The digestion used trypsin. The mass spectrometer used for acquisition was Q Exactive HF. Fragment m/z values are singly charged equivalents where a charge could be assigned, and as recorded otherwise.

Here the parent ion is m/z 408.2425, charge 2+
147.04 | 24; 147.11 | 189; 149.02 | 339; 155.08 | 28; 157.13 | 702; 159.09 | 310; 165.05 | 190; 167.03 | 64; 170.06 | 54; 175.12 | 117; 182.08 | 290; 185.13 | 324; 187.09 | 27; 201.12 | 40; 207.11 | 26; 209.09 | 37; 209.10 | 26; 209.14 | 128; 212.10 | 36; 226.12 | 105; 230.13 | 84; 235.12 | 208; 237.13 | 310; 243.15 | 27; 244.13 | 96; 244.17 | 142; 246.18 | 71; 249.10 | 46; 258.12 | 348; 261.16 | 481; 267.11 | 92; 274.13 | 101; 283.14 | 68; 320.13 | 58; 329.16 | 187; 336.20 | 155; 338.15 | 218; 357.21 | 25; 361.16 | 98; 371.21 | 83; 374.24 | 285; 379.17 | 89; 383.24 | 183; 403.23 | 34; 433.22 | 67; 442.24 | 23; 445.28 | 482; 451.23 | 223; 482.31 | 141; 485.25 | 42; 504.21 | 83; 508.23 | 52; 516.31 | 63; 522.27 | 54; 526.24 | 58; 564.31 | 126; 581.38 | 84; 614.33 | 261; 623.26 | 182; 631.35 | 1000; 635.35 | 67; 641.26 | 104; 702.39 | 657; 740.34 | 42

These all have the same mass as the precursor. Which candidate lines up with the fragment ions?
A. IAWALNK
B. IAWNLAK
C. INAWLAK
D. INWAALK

A, which is IAWALNK. Matched b and y ions by option: 9 for A, 7 for B, 3 for C and 3 for D.

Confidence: secure
Fragment matches:
y1+	147.11
y2+	261.16
y3+	374.24
y4+	445.28
y5+	631.35
y6+	702.39
b2+	185.13
b3+	371.21
b4+	442.24
y2-H2O+	243.15
y2-NH3+	244.13
y3-NH3+	357.21
y5-NH3+	614.33
a2+	157.13
internal AW-CO	230.13
internal AW	258.12
internal AWA	329.16
internal WALN	485.25
imm W	159.09